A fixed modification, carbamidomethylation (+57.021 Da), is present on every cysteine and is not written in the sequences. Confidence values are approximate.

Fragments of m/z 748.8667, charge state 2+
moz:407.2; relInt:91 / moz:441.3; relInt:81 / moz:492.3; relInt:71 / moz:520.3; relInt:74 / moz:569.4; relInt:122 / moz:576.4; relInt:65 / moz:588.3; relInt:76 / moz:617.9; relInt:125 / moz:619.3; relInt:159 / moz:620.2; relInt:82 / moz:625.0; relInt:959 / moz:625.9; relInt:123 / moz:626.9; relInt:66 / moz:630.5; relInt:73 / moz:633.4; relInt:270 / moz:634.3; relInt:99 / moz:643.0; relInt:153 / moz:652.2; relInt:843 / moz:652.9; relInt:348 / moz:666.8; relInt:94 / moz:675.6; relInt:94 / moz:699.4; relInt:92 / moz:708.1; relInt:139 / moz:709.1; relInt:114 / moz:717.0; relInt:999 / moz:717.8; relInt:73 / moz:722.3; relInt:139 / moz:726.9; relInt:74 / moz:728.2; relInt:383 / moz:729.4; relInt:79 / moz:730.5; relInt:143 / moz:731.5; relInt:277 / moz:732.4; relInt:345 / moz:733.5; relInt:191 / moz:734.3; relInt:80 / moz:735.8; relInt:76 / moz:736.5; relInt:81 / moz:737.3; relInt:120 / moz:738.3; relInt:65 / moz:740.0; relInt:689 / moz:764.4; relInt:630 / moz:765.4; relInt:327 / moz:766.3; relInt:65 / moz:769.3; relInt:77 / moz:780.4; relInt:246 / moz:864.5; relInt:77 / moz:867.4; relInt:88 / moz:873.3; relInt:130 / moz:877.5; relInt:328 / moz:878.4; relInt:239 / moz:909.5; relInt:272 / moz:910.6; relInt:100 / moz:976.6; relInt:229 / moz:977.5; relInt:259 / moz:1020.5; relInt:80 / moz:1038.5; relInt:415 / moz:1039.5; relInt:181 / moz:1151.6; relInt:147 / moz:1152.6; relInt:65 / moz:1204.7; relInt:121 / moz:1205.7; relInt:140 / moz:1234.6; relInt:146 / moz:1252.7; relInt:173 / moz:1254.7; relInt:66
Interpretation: M(ox)PTLEEFGTNLTK - 0.99
Modifications: oxidation on M1
Monoisotopic mass: 1495.7228 Da
Mass error: -2.7 ppm
Matched intensity: 26%
Observed mass: 1495.719 Da
Explained peaks:
moz:407.2; relInt:91; ann:none / moz:441.3; relInt:81; ann:b4-18 / moz:492.3; relInt:71; ann:none / moz:520.3; relInt:74; ann:none / moz:569.4; relInt:122; ann:none / moz:576.4; relInt:65; ann:none / moz:588.3; relInt:76; ann:b5 / moz:617.9; relInt:125; ann:none / moz:619.3; relInt:159; ann:none / moz:620.2; relInt:82; ann:none / moz:625.0; relInt:959; ann:none / moz:625.9; relInt:123; ann:none / moz:626.9; relInt:66; ann:none / moz:630.5; relInt:73; ann:none / moz:633.4; relInt:270; ann:y6 / moz:634.3; relInt:99; ann:y6+i / moz:643.0; relInt:153; ann:none / moz:652.2; relInt:843; ann:none / moz:652.9; relInt:348; ann:none / moz:666.8; relInt:94; ann:none / moz:675.6; relInt:94; ann:y12^2 / moz:699.4; relInt:92; ann:b6-18 / moz:708.1; relInt:139; ann:none / moz:709.1; relInt:114; ann:none / moz:717.0; relInt:999; ann:none / moz:717.8; relInt:73; ann:none / moz:722.3; relInt:139; ann:none / moz:726.9; relInt:74; ann:none / moz:728.2; relInt:383; ann:none / moz:729.4; relInt:79; ann:none / moz:730.5; relInt:143; ann:none / moz:731.5; relInt:277; ann:none / moz:732.4; relInt:345; ann:none / moz:733.5; relInt:191; ann:none / moz:734.3; relInt:80; ann:none / moz:735.8; relInt:76; ann:none / moz:736.5; relInt:81; ann:none / moz:737.3; relInt:120; ann:none / moz:738.3; relInt:65; ann:none / moz:740.0; relInt:689; ann:prec-18^2 / moz:764.4; relInt:630; ann:none / moz:765.4; relInt:327; ann:none / moz:766.3; relInt:65; ann:none / moz:769.3; relInt:77; ann:none / moz:780.4; relInt:246; ann:y7 / moz:864.5; relInt:77; ann:b7 / moz:867.4; relInt:88; ann:none / moz:873.3; relInt:130; ann:none / moz:877.5; relInt:328; ann:none / moz:878.4; relInt:239; ann:none / moz:909.5; relInt:272; ann:y8 / moz:910.6; relInt:100; ann:y8+i / moz:976.6; relInt:229; ann:none / moz:977.5; relInt:259; ann:none / moz:1020.5; relInt:80; ann:y9-18 / moz:1038.5; relInt:415; ann:y9 / moz:1039.5; relInt:181; ann:y9+i / moz:1151.6; relInt:147; ann:y10 / moz:1152.6; relInt:65; ann:y10+i / moz:1204.7; relInt:121; ann:none / moz:1205.7; relInt:140; ann:none / moz:1234.6; relInt:146; ann:y11-18 / moz:1252.7; relInt:173; ann:y11 / moz:1254.7; relInt:66; ann:none

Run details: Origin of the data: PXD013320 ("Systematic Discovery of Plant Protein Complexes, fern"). Species of origin: Ceratopteris richardii. Conditions of this sample: run type: fraction series; material: frond extract; extract: native extract, size exclusion chromatography. Digested with trypsin. The peptides were measured on Orbitrap Fusion. Low-resolution MS/MS; allow 0.5 m/z on fragment masses.